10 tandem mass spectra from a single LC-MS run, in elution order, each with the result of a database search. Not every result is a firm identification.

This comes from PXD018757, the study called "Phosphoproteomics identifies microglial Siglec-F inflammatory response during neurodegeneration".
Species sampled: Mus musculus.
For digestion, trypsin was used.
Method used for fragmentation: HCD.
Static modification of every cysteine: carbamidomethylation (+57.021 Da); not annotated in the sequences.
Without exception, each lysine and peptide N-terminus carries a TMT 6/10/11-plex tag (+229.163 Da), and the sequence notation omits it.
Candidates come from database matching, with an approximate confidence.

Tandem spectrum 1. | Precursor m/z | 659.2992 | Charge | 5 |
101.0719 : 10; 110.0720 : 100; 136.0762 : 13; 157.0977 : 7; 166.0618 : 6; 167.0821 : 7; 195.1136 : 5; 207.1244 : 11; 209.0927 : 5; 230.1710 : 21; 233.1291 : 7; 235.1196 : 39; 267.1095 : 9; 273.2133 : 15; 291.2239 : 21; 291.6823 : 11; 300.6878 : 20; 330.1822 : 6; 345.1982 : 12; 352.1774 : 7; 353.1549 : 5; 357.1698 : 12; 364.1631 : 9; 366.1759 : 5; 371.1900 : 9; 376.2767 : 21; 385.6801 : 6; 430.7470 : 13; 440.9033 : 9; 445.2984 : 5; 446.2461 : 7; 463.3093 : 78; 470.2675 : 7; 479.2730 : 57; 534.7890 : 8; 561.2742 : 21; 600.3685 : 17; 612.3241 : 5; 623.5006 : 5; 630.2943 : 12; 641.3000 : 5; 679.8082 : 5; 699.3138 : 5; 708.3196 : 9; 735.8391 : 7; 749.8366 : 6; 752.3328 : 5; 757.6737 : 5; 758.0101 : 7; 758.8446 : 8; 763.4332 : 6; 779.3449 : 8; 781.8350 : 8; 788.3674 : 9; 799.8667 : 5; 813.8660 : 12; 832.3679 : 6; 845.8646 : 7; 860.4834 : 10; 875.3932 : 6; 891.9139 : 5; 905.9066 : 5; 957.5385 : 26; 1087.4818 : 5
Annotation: y1 376.2767 | y2 463.3093 | y3 600.3685 | y3++ 300.6878 | y4 763.4332 | y5 860.4834 | y5++ 430.7470 | y6 957.5385 | y6++ 479.2730 | y8++ 612.3241 | y9+++ 440.9033 | b1 345.1982 | b2 446.2461 | b3 561.2742 | y2-H2O 445.2984 | y3-H2O++ 291.6823 | y6-H2O++ 470.2675 | y7-H2O++ 534.7890 | b4-H3PO4 630.2943 | b6-H3PO4 788.3674 | b7-H3PO4 875.3932 | b9-H3PO4 1087.4818 | b11-H3PO4++ 679.8082 | b12-H3PO4++ 708.3196 | b13-H3PO4++ 781.8350 | b14-H3PO4++ 845.8646 | internal-PP 195.1136 | internal-PH-CO 207.1244 | internal-PH 235.1196 | internal-HE 267.1095 | internal-PHE 364.1631 | imm(Q) 101.0719 | imm(H) 110.0720 | imm(Y) 136.0762 | intact tag 230.1710
ID: DTDS[Phospho]TGSPDRDGM[Oxidation]QPSPHEPPYHSK - likely; or DTDSTGS[Phospho]PDRDGM[Oxidation]QPSPHEPPYHSK - unlikely; or DTDST[Phospho]GSPDRDGM[Oxidation]QPSPHEPPYHSK - unlikely
The fragments leave the site open.

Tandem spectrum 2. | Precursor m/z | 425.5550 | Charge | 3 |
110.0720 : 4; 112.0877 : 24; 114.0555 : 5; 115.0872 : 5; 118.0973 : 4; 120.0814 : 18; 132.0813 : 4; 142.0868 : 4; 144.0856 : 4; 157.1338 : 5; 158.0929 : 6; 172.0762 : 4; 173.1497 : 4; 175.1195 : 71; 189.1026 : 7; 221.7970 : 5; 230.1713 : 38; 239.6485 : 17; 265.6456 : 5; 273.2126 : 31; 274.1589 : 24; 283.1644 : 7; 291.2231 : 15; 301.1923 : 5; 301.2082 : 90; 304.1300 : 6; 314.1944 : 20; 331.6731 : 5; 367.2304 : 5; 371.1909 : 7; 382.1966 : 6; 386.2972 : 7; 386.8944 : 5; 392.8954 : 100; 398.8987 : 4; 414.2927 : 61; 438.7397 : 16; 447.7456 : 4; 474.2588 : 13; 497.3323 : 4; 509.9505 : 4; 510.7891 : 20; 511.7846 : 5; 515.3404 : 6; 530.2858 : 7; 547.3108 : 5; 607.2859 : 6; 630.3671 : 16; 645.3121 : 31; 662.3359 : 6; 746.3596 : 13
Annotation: y1 175.1195 | y3++ 239.6485 | b1 301.2082 | b2 414.2927 | b3 515.3404 | b4 630.3671 | y1-NH3 158.0929 | y2-NH3 314.1944 | y4-H3PO4 547.3108 | y4-H3PO4++ 274.1589 | y5-H3PO4 662.3359 | y5-H3PO4++ 331.6731 | y6-H3PO4++ 382.1966 | y7-H3PO4++ 438.7397 | b3-H2O 497.3323 | a1 273.2126 | a2 386.2972 | p-H3PO4+++ 392.8954 | imm(R-NH3) 112.0877 | imm(F) 120.0814 | intact tag 230.1713
ID: ALTDS[Phospho]FRR - confident
PTMs: phosphorylation on S5
Chemical formula: C49[13C]4H89N15[15N]O18P
Calculated monoisotopic mass: 1273.6383 Da
Precursor error: +3.8 ppm
Backbone bonds with an ion: 6 of 7
Order taken from the database: F6-R7

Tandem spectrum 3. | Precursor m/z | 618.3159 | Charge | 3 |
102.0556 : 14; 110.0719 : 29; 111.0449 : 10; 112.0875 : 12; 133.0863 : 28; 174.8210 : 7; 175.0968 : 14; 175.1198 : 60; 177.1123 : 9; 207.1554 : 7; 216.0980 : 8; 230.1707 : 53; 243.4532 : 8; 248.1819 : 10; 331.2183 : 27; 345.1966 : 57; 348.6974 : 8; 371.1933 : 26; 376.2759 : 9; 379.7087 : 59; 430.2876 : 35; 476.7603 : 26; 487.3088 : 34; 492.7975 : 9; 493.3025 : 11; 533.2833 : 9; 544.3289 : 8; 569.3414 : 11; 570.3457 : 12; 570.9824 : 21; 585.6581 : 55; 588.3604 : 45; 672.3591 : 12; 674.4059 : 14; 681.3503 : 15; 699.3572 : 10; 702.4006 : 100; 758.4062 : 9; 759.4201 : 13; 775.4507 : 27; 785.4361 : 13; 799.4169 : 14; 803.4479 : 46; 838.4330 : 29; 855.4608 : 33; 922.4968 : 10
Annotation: y1 175.1198 | y6++ 345.1966 | b1 331.2183 | b2 430.2876 | b3 487.3088 | b4 588.3604 | b5 702.4006 | b6 803.4479 | y6-NH3 672.3591 | y7-H3PO4 758.4062 | y7-H3PO4++ 379.7087 | y8-H3PO4 855.4608 | y9-H3PO4++ 476.7603 | b4-H2O 570.3457 | b6-H2O 785.4361 | a5 674.4059 | a6 775.4507 | p-H3PO4+++ 585.6581 | internal-TN 216.0980 | imm(R-NH3) 112.0875 | intact tag 230.1707
ID: TVGTNTPPS[Phospho]PGFGRR - confident
PTMs: phosphorylation on S9
Chemical formula: C74[13C]4H127N23[15N]O26P
Calculated monoisotopic mass: 1851.9196 Da
Precursor error: +3.4 ppm
Backbone bonds with an ion: 8 of 14
Order taken from the database: P7-S9, P10-R14

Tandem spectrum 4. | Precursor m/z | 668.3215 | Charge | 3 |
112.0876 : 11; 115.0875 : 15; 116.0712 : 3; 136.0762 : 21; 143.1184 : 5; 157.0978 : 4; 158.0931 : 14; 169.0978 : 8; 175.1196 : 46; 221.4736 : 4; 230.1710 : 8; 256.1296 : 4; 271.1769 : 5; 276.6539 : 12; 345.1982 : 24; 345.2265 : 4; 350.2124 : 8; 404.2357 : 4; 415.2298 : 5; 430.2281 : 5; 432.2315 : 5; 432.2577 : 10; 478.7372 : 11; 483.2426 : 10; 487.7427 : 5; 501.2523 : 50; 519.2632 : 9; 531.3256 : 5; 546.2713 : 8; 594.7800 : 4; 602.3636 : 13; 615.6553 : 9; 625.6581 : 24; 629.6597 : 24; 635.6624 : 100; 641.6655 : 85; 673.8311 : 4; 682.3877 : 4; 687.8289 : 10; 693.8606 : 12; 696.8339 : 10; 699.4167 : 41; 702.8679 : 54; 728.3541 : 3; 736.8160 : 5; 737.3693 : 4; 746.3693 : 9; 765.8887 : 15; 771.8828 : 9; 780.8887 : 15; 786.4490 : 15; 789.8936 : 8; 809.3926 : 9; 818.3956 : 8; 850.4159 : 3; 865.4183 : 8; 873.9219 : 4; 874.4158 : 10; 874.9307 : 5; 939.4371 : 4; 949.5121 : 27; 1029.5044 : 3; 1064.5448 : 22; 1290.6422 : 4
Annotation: y1 175.1196 | y3 345.2265 | y4 432.2577 | y5 531.3256 | y6 602.3636 | y7 699.4167 | y7++ 350.2124 | y8 786.4490 | y9 949.5121 | y10 1064.5448 | y13++ 702.8679 | b1 345.1982 | b2 432.2315 | b11++ 736.8160 | y1-NH3 158.0931 | y2-NH3 271.1769 | y4-NH3 415.2298 | y7-NH3 682.3877 | y12-NH3 1290.6422 | y13-H2O++ 693.8606 | b3-H3PO4 501.2523 | b7-H3PO4++ 478.7372 | b11-H3PO4++ 687.8289 | b12-H3PO4++ 737.3693 | b14-H3PO4++ 809.3926 | a2 404.2357 | p-H3PO4+++ 635.6624 | internal-PA 169.0978 | internal-SPA 256.1296 | imm(R-NH3) 112.0876 | imm(Y) 136.0762 | intact tag 230.1710
ID: DSS[Phospho]PSRDYSPAVSGLR - likely; or DSSPS[Phospho]RDYSPAVSGLR - unlikely
The fragments leave the site open.

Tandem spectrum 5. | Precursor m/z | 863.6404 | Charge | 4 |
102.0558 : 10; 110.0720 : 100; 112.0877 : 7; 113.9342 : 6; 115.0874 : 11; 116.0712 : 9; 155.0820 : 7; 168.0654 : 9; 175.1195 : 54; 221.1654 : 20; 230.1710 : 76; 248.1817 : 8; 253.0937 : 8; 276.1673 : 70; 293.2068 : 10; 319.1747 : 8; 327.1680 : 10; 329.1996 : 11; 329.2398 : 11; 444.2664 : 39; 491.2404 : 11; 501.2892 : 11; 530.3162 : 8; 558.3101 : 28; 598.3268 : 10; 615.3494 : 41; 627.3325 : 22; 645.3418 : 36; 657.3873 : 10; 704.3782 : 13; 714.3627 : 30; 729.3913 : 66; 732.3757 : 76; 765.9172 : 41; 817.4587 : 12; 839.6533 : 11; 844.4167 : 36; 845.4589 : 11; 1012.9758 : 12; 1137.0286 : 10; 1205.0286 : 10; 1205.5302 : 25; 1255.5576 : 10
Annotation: y1 175.1195 | y2 276.1673 | y5 615.3494 | y6 729.3913 | y7 844.4167 | y8++ 491.2404 | b1 329.2398 | b2 444.2664 | b3 558.3101 | b4 645.3418 | b5 732.3757 | b6 845.4589 | y5-NH3 598.3268 | b4-H2O 627.3325 | b5-H2O 714.3627 | a3 530.3162 | a5 704.3782 | a6 817.4587 | internal-HD 253.0937 | internal-PQT 327.1680 | imm(E) 102.0558 | imm(H) 110.0720 | imm(R-NH3) 112.0877 | intact tag 230.1710
ID: VDNSSLTGESEPQTRS[Phospho]PDCTHDNPLETR - unlikely; or VDNSSLT[Phospho]GESEPQTRSPDCTHDNPLETR - unlikely; or VDNSSLTGES[Phospho]EPQTRSPDCTHDNPLETR - unlikely; or VDNSSLTGESEPQTRSPDCT[Phospho]HDNPLETR - unlikely
The fragments leave the site open.

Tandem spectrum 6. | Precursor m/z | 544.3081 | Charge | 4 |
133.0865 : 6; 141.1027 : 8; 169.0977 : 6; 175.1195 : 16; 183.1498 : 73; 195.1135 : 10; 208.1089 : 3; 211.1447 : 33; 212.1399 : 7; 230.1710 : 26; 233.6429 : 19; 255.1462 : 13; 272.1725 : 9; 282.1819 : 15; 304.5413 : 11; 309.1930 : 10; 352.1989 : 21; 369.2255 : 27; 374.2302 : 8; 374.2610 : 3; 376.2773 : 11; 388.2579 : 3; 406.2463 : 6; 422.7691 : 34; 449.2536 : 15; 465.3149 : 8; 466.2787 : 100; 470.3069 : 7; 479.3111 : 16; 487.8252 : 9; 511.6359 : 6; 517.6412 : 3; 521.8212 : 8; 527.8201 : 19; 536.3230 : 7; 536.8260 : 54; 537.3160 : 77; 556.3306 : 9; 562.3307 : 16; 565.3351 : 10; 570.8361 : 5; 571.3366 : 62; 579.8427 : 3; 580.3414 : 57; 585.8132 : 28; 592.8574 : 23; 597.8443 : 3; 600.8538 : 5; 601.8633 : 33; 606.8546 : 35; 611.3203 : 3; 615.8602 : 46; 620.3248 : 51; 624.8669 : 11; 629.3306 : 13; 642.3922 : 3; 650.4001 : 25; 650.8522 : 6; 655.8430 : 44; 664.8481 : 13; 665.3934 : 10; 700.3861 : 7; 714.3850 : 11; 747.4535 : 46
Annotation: y1 175.1195 | y2 272.1725 | y3 369.2255 | y4 466.2787 | y4++ 233.6429 | y5 537.3160 | y6 650.4001 | y7 747.4535 | y7++ 374.2302 | b3++ 388.2579 | b6++ 585.8132 | b7++ 629.3306 | b8++ 664.8481 | b9++ 714.3850 | y2-NH3 255.1462 | y3-NH3 352.1989 | y4-NH3 449.2536 | b4-H3PO4++ 422.7691 | b5-H3PO4++ 479.3111 | b6-H3PO4++ 536.8260 | b7-H3PO4++ 580.3414 | b7-H2O++ 620.3248 | b8-H3PO4++ 615.8602 | b8-H2O++ 655.8430 | b9-H3PO4++ 665.3934 | internal-AP-CO 141.1027 | internal-AP 169.0977 | internal-PI-CO 183.1498 | internal-PP 195.1135 | internal-PI 211.1447 | internal-PIA 282.1819 | intact tag 230.1710
ID: KTSS[Phospho]LDSAVPIAPPPR - likely; or KTS[Phospho]SLDSAVPIAPPPR - unlikely; or KT[Phospho]SSLDSAVPIAPPPR - unlikely
The fragments leave the site open.

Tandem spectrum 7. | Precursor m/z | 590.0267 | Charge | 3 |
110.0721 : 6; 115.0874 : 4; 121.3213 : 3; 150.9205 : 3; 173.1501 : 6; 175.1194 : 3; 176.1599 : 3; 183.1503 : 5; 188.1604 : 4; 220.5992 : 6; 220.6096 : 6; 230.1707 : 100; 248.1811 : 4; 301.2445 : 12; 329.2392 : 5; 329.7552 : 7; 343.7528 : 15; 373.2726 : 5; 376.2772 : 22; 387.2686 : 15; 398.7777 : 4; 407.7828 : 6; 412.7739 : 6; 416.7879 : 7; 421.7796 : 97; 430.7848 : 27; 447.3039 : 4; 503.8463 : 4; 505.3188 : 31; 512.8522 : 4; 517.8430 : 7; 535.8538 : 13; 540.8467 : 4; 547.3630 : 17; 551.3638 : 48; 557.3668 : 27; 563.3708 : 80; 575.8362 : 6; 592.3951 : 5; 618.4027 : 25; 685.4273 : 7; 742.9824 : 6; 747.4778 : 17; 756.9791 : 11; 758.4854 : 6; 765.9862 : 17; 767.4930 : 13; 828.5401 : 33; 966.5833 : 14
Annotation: y1 376.2772 | y2 505.3188 | y3 618.4027 | y5 828.5401 | b1 329.2392 | b2++ 343.7528 | b3++ 387.2686 | b6++ 575.8362 | b4-H3PO4++ 421.7796 | a1 301.2445 | p-H3PO4+++ 557.3668 | intact tag 230.1707
ID: VKSS[Phospho]PLIEK - confident
PTMs: phosphorylation on S4
Chemical formula: C69[13C]12H142N14[15N]3O23P
Calculated monoisotopic mass: 1767.0516 Da
Precursor error: +3.8 ppm
Backbone bonds with an ion: 7 of 8
Order taken from the database: P5-L6

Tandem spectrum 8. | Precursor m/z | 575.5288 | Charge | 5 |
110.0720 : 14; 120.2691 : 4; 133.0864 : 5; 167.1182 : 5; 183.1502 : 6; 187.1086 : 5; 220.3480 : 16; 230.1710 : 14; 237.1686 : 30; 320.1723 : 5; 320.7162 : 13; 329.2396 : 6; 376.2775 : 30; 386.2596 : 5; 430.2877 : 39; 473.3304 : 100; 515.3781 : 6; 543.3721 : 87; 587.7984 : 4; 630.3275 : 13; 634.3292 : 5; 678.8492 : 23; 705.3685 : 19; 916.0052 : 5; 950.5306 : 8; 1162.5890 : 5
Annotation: y1 376.2775 | y2 473.3304 | y2++ 237.1686 | b1 329.2396 | b2 430.2877 | b3 543.3721 | a3 515.3781 | internal-SV 187.1086 | imm(H) 110.0720 | intact tag 230.1710
ID: VTIPPPSSSVAISNHVT[Phospho]PPPIPK - unlikely; or VTIPPPS[Phospho]SSVAISNHVTPPPIPK - unlikely; or VTIPPPSS[Phospho]SVAISNHVTPPPIPK - unlikely; or VTIPPPSSSVAIS[Phospho]NHVTPPPIPK - unlikely
The fragments leave the site open.

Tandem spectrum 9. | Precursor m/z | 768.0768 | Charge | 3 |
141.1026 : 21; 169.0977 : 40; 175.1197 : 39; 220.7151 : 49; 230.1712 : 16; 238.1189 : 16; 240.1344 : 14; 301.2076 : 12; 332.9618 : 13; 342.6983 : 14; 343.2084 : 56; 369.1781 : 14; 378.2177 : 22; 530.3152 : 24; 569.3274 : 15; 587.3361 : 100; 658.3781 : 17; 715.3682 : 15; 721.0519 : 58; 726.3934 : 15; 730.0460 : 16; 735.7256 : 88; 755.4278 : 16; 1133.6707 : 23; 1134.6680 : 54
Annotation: y1 175.1197 | y3 343.2084 | b1 301.2076 | b4 530.3152 | b5 587.3361 | b7 755.4278 | y11-H3PO4 1133.6707 | b5-H2O 569.3274 | internal-APA 240.1344 | internal-PAAE 369.1781 | intact tag 230.1712
ID: AAASGPASASAPAAEILLT[Phospho]PAR - probable
PTMs: phosphorylation on T19
Chemical formula: C94[13C]4H166N26[15N]O34P
Calculated monoisotopic mass: 2301.1933 Da
Precursor error: +6.6 ppm
Backbone bonds with an ion: 6 of 21
Order taken from the database: A2-S4, P6-A7, S8-T19, P20-A21

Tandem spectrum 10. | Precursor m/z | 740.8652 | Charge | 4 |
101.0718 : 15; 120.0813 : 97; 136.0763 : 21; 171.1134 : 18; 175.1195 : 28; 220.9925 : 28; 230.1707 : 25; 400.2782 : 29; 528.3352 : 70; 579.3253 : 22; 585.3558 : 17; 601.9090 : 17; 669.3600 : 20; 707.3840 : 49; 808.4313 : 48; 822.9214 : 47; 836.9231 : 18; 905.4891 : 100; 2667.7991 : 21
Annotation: y1 175.1195 | y5 579.3253 | y6 707.3840 | y7 808.4313 | y8 905.4891 | b2 400.2782 | b3 528.3352 | b10++ 669.3600 | b13-H3PO4++ 836.9231 | imm(Q) 101.0718 | imm(F) 120.0813 | imm(Y) 136.0763 | intact tag 230.1707
ID: GLQFGSSFQRHS[Phospho]EPSTPTQYGALR - possible; or GLQFGS[Phospho]SFQRHSEPSTPTQYGALR - unlikely; or GLQFGSS[Phospho]FQRHSEPSTPTQYGALR - unlikely; or GLQFGSSFQRHSEPST[Phospho]PTQYGALR - unlikely
The fragments leave the site open.